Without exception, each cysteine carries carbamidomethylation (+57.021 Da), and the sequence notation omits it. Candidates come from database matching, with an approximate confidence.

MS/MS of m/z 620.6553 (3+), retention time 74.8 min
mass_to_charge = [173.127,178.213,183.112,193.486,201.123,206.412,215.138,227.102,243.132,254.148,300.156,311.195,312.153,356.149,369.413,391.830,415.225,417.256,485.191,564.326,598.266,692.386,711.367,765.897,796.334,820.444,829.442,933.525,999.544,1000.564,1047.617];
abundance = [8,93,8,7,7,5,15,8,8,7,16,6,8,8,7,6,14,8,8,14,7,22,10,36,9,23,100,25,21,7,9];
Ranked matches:
#1 LSEPEEELLQQFK(gg)R | 0.99
Source protein: Inner nuclear membrane protein Man1 (LEMD3, Q9Y2U8)
Location: 446-459
Species: Homo sapiens
Order not fixed by the main ion series: L1-S2, P4-L8, K13-R14
Marked peaks: 765.90 [y11++], 933.53 [y6], 820.44 [y5], 692.39 [y4], 564.33 [y3], 796.33 [b7-H2O], 183.11 [b2-H2O], 417.26 [y2], 173.13 [a2], 485.19 [internal EPEE], 312.15 [b3-H2O], 201.12 [b2]

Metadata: The sample was sourced from Homo sapiens. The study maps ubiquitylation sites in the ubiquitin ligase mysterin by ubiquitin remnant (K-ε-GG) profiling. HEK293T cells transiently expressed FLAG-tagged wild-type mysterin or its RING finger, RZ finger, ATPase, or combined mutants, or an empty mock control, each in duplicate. Sample details: strain: HEK293T; material: cells; genotype: mysterin RZ finger mutant (H4509A) overexpression; extract: K-ε-GG ubiquitin remnant peptide enrichment. The digestion used trypsin. Fragment spectra were generated by HCD and measured on Orbitrap Fusion Lumos.